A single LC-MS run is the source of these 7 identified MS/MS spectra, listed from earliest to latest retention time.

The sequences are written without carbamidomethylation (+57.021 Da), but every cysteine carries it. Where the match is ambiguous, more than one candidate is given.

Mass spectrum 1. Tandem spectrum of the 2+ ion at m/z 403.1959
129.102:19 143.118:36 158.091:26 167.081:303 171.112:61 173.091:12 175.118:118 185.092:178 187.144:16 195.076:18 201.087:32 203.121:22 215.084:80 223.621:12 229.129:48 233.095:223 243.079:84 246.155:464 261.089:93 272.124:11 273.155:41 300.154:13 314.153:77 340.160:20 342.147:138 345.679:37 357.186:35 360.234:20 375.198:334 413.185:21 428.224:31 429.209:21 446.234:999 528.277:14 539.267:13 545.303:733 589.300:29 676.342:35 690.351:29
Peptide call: EMVAEAR
How sure: secure, 99%
Mass error: -3.4 ppm
Identified fragments:
internal VA-28 143.118
y1-17 158.091
internal VA 171.112
internal AE-28 173.091
y1 175.118
internal AE 201.087
y4^2+ 223.621
y2-17 229.129
a2 233.095
b2-18 243.079
y2 246.155
b2 261.089
internal AEA 272.124
y5^2+ 273.155
internal VAE 300.154
b3-18 342.147
y3-18 357.186
y3 375.198
b4-18 413.185
y4-18 428.224
y4-17 429.209
y4 446.234
y5-17 528.277
y5 545.303
y6 676.342

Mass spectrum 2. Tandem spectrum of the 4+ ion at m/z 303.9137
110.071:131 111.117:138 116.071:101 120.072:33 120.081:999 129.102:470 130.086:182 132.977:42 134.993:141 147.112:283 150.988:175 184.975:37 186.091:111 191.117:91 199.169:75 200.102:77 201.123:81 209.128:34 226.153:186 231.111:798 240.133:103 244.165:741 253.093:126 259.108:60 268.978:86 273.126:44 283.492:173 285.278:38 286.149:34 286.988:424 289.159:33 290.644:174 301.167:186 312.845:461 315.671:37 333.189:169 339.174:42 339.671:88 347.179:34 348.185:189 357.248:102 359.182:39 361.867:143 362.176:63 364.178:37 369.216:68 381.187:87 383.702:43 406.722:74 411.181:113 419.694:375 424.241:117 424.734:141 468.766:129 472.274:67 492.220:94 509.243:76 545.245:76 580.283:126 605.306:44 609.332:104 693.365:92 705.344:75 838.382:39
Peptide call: EFAQKHDIPK
How sure: secure, 99%
Mass error: -3.4 ppm
Identified fragments:
Imm-H 110.071
Imm-F 120.081
y1-18 129.102
y1-17 130.086
y1 147.112
internal AQ 200.102
y2-18 226.153
y2 244.165
internal HD 253.093
b2-18 259.108
y8^3+ 312.845
y3 357.248
y9^3+ 361.867
b6-18^2+ 362.176
y6^2+ 369.216
internal KHD 381.187
b7-18^2+ 419.694
y7-18^2+ 424.241
y7-17^2+ 424.734
y8^2+ 468.766
y4 472.274
internal QKHD 509.243
y5 609.332
b7-18 838.382

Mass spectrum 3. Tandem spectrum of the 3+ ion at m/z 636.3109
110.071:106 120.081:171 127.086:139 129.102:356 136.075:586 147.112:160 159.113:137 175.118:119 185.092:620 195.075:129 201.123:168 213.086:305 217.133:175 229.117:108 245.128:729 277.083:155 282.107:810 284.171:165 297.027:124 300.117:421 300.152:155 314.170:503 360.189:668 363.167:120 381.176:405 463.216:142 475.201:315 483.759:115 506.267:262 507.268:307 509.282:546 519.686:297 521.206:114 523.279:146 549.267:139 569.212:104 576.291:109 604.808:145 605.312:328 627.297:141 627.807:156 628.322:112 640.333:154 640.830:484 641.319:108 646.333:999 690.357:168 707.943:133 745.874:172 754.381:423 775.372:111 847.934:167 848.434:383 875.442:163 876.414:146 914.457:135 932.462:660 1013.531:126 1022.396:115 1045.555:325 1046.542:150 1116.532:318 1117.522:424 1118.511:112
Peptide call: DPSVEVAYIGTQHPQHK selected as M+1
How sure: probable, 90%
Identified fragments:
Imm-H 110.071
y1-18 129.102
Imm-Y 136.075
y1 147.112
a2 185.092
b2-18 195.075
internal VE-28 201.123
b2 213.086
internal VE 229.117
b3-18 282.107
y2 284.171
b3 300.117
internal EVA 300.152
b4-18 381.176
internal EVAY 463.216
y4 509.282
y9^2+ 523.279
y10^2+ 604.808
y10^2+ 13C 605.312
b6 627.297
y11^2+ 640.333
y11^2+ 13C 640.830
y5 646.333
y13-17^2+ 745.874
y13^2+ 754.381
y7 875.442
y8-18 914.457
y8 932.462
y9 1045.555

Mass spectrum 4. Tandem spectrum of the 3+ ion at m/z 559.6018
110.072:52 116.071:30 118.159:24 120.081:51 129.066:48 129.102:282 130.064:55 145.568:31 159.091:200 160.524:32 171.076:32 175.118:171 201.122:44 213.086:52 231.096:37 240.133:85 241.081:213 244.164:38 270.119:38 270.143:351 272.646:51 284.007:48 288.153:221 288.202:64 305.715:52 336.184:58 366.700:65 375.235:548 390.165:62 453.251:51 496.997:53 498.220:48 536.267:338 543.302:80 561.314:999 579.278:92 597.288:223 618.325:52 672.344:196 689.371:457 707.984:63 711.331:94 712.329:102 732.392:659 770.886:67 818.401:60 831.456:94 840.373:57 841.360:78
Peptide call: EEEKVNEEQWSLR selected as M+1
How sure: probable, 90%
Identified fragments:
Imm-W 159.091
y1 175.118
internal SL 201.122
a2 231.096
b2-18 241.081
y4-17^2+ 272.646
y2 288.202
y5-18^2+ 336.184
y3 375.235
b4-18 498.220
y4-18 543.302
y4 561.314
b5-18 597.288
y5-17 672.344
y5 689.371
b6-18 711.331
b6-18 13C 712.329
b7-18 840.373
b7-17 841.360

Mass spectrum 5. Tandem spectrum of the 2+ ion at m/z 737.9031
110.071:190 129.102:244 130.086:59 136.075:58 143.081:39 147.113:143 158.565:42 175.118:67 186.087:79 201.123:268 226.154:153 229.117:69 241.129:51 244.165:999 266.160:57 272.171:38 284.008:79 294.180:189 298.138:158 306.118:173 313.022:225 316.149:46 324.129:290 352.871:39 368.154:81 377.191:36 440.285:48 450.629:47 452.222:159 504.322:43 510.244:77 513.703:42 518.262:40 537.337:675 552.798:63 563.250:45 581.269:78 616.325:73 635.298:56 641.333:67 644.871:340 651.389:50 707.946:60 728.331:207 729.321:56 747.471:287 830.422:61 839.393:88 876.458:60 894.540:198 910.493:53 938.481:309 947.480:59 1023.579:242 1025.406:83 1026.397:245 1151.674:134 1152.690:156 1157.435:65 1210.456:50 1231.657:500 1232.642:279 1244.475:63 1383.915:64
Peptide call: GEHKEFPLPPVPK
How sure: secure, 99%
Mass error: -4.3 ppm
Identified fragments:
Imm-H 110.071
y1-18 129.102
y1-17 130.086
y1 147.113
y2-18 226.154
y2 244.165
internal HK 266.160
internal PPV 294.180
b3-18 306.118
b3 324.129
y4 440.285
b4 452.222
b9^2+ 518.262
y5 537.337
b5-18 563.250
b5 581.269
b11^2+ 616.325
y11^2+ 644.871
b6 728.331
y7 747.471
y8 894.540
b8 938.481
y9 1023.579
y10 1151.674
b11 1231.657

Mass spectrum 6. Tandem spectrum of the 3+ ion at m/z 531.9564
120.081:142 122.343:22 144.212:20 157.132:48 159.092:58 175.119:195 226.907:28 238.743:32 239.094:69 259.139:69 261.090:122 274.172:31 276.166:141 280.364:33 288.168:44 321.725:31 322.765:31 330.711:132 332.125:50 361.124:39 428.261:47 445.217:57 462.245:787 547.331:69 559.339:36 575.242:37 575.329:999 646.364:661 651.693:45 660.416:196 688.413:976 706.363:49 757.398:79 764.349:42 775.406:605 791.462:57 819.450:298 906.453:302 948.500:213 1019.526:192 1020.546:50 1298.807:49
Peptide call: SRALFLMEAIWTR
How sure: secure, 99%
Mass error: -1.5 ppm
Identified fragments:
Imm-F 120.081
Imm-W 159.092
y1 175.119
y2-17 259.139
internal ME 261.090
y2 276.166
b5^2+ 288.168
internal MEA 332.125
b4 428.261
y3-17 445.217
y3 462.245
a5 547.331
b5 575.329
y5 646.364
a6 660.416
b6 688.413
y6-18 757.398
y6 775.406
a7 791.462
b7 819.450
y7 906.453
b8 948.500
b9 1019.526

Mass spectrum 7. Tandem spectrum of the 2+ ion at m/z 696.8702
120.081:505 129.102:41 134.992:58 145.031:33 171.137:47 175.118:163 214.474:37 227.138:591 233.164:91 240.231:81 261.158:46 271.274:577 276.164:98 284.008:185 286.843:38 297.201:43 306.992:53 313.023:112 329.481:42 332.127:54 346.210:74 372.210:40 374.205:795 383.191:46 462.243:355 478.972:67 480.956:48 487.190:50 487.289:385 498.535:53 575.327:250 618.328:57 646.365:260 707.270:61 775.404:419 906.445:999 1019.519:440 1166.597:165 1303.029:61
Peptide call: [Acetyl]-ALFLMEAIWTR
How sure: secure, 99%
Mass error: -0.9 ppm
Identified fragments:
Imm-F 120.081
y1 175.118
b2 227.138
internal LF-28 233.164
internal LF 261.158
y2 276.164
internal MEA 332.127
a3 346.210
b3 374.205
y3 462.243
b4 487.289
y4 575.327
b5 618.328
y5 646.365
y6 775.404
y7 906.445
y9 1166.597

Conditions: Derived from Homo sapiens. Proteins were digested with trypsin. Peptides were fragmented with HCD.